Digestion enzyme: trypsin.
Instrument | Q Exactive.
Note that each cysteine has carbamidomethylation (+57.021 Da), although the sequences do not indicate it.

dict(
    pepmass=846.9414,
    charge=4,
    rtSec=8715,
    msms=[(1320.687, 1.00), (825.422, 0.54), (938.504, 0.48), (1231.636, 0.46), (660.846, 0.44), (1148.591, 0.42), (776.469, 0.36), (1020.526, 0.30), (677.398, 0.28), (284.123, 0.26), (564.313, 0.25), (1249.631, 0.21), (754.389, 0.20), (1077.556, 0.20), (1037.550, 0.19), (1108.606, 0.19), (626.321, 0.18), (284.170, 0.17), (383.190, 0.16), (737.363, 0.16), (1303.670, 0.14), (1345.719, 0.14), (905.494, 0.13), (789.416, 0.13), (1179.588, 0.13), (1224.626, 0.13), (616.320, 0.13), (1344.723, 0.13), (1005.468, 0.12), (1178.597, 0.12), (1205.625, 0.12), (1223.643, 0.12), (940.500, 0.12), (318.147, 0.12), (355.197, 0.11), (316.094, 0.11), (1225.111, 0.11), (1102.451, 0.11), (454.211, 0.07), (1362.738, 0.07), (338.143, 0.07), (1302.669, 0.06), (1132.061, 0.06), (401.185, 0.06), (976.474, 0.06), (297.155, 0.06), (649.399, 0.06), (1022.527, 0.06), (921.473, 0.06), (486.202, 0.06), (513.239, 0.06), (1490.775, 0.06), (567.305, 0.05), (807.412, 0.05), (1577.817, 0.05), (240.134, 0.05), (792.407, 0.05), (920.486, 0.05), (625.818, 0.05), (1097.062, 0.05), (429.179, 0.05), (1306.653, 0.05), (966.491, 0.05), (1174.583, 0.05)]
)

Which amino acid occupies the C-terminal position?
That is lysine (K).

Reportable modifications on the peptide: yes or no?
Yes, it has oxidation on M15.

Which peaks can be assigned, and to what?
ion	m/z
y2 +HK	284.17
y4 +ND	513.24
y5 +L	626.32
y6 +Q	754.39
y7 +A	825.42
y8 +L	938.50
y10 +AV	1108.61
y11 +D	1223.64
y12 +P	1320.69
y12++	660.85
y15 +GSI	1577.82
y15++	789.42
b5	564.31
b6 +L	677.40
b7 +V	776.47
b8 +E	905.49
b9 +D	1020.53
b10 +G	1077.56
b11 +A	1148.59
b12 +T	1249.63
b13 +L	1362.74
b14 +Q	1490.78
b19++	976.47
b23++	1174.58
y6-NH3	737.36
y7-H2O	807.41
y8-H2O	920.49
y8-NH3	921.47
y11-H2O	1205.63
y12-H2O	1302.67
y12-NH3	1303.67
b12-H2O	1231.64
b12-H2O++	616.32
b13-H2O	1344.72
a6	649.40
int PDA	284.12
int M(ox)GI	318.15
int AEH	338.14
int GSIP	355.20
int PDAV	383.19
b13-H2O iso1	1345.72

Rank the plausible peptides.
LIAEHLVEDGATLQM(ox)GIGSIPDAVLAQLNDHK (0.99)

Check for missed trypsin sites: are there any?
It has none.